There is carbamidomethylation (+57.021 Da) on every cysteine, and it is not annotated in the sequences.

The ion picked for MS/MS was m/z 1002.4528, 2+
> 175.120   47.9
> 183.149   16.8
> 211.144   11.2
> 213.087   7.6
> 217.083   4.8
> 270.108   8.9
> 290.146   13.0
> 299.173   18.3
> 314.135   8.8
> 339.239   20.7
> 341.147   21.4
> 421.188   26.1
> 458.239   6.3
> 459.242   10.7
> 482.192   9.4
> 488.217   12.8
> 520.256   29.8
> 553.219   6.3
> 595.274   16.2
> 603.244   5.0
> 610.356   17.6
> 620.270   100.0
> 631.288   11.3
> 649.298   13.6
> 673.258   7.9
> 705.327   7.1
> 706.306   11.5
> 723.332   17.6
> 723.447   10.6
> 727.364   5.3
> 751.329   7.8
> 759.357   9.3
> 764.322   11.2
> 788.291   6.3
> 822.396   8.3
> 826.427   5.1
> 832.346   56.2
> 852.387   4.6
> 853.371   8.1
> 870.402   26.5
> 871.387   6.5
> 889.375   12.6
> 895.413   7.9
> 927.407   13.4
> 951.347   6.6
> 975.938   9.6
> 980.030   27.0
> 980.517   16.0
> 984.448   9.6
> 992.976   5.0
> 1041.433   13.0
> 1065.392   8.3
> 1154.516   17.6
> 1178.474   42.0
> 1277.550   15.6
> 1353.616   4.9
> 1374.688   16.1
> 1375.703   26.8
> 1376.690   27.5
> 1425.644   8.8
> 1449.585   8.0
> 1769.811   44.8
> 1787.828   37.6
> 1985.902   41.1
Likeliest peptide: SEPIKGDVLNYDEVMDR, carrying an aluminium ion in place of three protons (+23.958 Da) at an undetermined site
Probability: 0.90
Also possible: n/a
Precursor neutral mass: 2002.891 Da
Assignments: y1 (175.120) | b2 (217.083) | y2 (290.146) | b3 (314.135) | int. PIK (339.239) | y3 (421.188) | y4 (520.256) | int. PIKGDV (610.356) | y5-H2O (631.288) | y5 (649.298) | b7 (727.364) | y6 (788.291) | b8 (826.427) | y7 (951.347) | y8 (1065.392) | y9 (1178.474) | y10 (1277.550) | y12 (1449.585) | y15-H2O (1769.811) | y15 (1787.828)

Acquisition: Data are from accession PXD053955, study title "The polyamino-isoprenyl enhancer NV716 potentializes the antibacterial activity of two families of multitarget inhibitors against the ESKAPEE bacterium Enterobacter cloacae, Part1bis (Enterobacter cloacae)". The sample analysed here came from Enterobacter cloacae. Sample details: strain: ATCC 23355; material: cell lysate; extract: streptavidin enrichment of click-labelled proteins. Cleaved with trypsin. The experiment used Q Exactive Plus as its mass spectrometer. The peak lists were processed by MaxQuant, which moves fragments of known charge to their 1+ m/z.